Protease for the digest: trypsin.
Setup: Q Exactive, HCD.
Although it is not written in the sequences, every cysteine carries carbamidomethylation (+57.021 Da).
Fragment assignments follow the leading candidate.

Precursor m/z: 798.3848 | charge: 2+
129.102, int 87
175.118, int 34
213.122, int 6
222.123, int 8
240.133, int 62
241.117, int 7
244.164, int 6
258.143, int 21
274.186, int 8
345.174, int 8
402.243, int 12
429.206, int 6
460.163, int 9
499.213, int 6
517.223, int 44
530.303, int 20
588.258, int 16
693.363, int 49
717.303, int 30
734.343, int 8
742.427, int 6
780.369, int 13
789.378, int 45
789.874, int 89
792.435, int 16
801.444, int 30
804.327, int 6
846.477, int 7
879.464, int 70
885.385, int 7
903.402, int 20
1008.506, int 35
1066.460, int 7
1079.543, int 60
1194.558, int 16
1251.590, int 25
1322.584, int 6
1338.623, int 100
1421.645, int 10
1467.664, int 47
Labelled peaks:
175.118,y(1)
274.186,y(2)
402.243,y(3)
530.303,y(4)
693.363,y(5)
792.435,y(6)
879.464,y(7)
1008.506,y(8)
1079.543,y(9)
1251.590,y(11)
1338.623,y(12)
1467.664,y(13)
734.343,y(13)^2
258.143,b(2)
345.174,b(3)
517.223,b(5)
588.258,b(6)
717.303,b(7)
804.327,b(8)
903.402,b(9)
1066.460,b(10)
1322.584,b(12)
1421.645,b(13)
240.133,b(2)-18
241.117,b(2)-17
499.213,b(5)-18
885.385,b(9)-18
789.378,prec-18^2
789.874,prec-17^2
Best hit: KESGDAESVYQQVR
Probability correct: 99%
Chemical formula: C66H106N20O26; Calculated mass: 1594.7587 Da; Precursor mass error: -2.3 ppm; Share of listed intensity explained: 82%; Cleavages seen: 12 of 13; Measured neutral mass: 1594.755 Da; Residues the ladder does not order: G4-D5